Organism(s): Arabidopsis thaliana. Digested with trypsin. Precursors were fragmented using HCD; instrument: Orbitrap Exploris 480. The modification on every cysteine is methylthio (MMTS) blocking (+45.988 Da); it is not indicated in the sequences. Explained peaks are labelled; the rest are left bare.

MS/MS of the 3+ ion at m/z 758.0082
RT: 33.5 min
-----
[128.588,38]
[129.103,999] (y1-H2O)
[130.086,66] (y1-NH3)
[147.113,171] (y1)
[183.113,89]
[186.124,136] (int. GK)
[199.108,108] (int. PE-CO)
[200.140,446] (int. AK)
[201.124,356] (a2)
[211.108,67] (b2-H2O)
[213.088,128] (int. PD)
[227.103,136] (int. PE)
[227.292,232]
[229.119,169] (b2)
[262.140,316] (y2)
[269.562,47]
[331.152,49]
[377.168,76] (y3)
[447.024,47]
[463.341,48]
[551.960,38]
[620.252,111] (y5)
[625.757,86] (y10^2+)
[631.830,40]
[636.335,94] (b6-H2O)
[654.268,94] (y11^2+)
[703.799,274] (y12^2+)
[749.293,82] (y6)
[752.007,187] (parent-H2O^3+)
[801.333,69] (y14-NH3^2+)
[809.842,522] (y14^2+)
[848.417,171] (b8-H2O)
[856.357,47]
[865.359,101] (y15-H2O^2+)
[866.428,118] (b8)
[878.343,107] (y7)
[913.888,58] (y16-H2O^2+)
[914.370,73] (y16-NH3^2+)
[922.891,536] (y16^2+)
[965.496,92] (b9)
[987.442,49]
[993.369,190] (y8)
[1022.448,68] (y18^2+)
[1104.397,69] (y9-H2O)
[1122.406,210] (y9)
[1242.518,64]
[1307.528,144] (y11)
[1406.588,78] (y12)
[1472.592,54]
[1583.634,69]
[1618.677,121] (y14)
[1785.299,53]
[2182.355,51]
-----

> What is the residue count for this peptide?
Number of residues: 20.

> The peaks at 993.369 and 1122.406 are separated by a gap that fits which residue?
With a residue mass of 129.043, glutamate (E) matches the gap of 129.037.

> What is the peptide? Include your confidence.
EVAKPEPDVGKEDEENEDDK
Estimated probability: 0.99
Runners-up: none

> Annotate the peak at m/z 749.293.
mz=749.293; ion=y6; description=the last 6 residues (ENEDDK), charge 1+

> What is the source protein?
Putative rRNA methyltransferase (AT9943_LOCUS16665, A0A7G2F2G4), residues 350 to 369; number of other genes with the same peptide: 6.